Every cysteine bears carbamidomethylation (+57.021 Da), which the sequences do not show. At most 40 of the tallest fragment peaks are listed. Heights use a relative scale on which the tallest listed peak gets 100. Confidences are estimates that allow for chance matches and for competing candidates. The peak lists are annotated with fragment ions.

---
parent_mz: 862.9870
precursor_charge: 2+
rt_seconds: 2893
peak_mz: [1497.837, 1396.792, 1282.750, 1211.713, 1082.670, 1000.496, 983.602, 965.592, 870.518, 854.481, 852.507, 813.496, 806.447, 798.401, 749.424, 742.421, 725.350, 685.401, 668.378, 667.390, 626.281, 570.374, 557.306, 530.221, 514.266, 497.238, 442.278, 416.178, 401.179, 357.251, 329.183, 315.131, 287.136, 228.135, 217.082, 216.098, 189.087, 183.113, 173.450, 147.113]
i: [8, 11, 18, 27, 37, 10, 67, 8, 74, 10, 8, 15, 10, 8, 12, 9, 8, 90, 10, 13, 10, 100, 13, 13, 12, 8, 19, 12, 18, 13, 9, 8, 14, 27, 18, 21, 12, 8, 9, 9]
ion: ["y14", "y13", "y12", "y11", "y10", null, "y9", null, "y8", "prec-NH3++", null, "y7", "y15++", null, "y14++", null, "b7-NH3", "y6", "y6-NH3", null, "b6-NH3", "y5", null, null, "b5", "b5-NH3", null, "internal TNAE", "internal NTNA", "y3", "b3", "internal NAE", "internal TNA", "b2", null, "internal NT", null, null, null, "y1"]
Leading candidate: INTNAEVLGKN[Deamidated]GRPIK
How sure: very strong
Modifications: deamidation on N11; Theoretical neutral mass: 1723.9581 Da; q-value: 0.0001; Protein's organism: Fusobacterium nucleatum; Order not fixed by the main ion series: G12-R13, P14-I15

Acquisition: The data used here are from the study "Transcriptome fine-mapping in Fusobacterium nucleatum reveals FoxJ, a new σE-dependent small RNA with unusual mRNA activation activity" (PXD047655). The sample was obtained from Fusobacterium nucleatum subsp. nucleatum ATCC 23726. Conditions of this sample: strain: ATCC 23726; material: cells; genome: NZ_CP028109.1. Peptides were produced with trypsin as the protease. Fragmentation: HCD; instrument: Orbitrap Fusion.